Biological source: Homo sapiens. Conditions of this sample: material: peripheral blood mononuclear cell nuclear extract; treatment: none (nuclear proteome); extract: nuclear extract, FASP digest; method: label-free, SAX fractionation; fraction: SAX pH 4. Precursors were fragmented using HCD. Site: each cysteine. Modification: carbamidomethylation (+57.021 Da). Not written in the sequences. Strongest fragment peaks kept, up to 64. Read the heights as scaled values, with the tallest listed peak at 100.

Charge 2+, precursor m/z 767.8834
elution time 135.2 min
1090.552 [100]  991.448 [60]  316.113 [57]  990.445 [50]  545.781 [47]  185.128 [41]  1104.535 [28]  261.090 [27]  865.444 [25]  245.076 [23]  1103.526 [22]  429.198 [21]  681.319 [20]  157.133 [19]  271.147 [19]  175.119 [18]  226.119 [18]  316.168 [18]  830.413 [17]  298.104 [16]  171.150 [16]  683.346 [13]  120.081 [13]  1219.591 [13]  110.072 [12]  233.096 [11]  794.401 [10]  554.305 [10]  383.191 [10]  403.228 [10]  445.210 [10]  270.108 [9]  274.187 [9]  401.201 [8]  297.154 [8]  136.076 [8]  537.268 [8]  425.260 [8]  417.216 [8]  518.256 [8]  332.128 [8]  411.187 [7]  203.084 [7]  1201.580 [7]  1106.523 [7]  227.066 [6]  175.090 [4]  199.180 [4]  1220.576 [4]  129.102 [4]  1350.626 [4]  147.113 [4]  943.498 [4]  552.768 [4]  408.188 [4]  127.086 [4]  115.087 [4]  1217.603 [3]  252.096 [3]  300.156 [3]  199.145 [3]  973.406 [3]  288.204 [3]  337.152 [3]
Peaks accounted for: Y immonium = 136.076 | a2 = 157.133 | y1 = 175.119 | b2 = 185.128 | y2 = 274.187 | internal PQA = 297.154 | b3 = 316.168 | internal AME = 332.128 | y3 = 403.228 | a4 = 417.216 | b4 = 445.210 | y4 = 518.256 | y9-NH3(2+) = 537.268 | y9(2+) = 545.781 | y5 = 681.319 | y6 = 794.401 | y7 = 865.444 | y9 = 1090.552 | y10-H2O = 1201.580 | y10 = 1219.591 | y11 = 1350.626
Candidates, best first:
1) IAMEPQALYDEVR [confident]
PTMs: none
Formula: C67H107N17O22S
Calculated monoisotopic mass: 1533.7497 Da
Intensity explained: 42%
Bonds covered: 10 of 12
From protein: Structural maintenance of chromosomes flexible hinge domain-containing protein 1 (SMCHD1, A6NHR9)
Location: 650-662
Taxon: Homo sapiens
Residues whose order the peaks leave open: I1-A2, P5-Q6